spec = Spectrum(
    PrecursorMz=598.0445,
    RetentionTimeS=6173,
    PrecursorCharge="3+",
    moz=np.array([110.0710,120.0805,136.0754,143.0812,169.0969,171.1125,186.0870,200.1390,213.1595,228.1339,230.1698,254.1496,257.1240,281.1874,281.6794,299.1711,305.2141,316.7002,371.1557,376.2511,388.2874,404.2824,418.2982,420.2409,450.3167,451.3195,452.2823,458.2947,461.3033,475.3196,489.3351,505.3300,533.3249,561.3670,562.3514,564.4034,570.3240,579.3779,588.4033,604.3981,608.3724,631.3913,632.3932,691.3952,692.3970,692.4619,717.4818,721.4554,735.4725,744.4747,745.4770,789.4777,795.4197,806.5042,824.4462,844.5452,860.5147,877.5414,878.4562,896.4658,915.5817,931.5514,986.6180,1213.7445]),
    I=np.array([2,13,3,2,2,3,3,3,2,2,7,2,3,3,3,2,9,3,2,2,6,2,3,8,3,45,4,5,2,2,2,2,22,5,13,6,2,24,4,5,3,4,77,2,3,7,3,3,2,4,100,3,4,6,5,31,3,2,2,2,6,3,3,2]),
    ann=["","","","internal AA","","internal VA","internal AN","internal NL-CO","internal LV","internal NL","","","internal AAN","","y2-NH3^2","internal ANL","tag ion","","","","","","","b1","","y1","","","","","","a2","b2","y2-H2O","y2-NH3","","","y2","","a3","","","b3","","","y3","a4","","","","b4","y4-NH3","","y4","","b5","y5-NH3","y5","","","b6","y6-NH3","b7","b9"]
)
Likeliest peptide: (tmtpro)-DLVIVAANLQK(tmtpro)
Probability correct: 99%
Formula: C69[13C]14H144N16[15N]4O22; Calculated mass: 1791.1115 Da; Bonds covered: 10 of 10; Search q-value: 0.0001; Measured neutral mass: 1791.112 Da; Residues whose order the peaks leave open: none

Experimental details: Taxonomy: Mus musculus. Conditions of this sample: material: chondrocytes; extract: total protein (unenriched); fraction: 04. The protease used was trypsin. For these measurements the instrument was Orbitrap Fusion Lumos.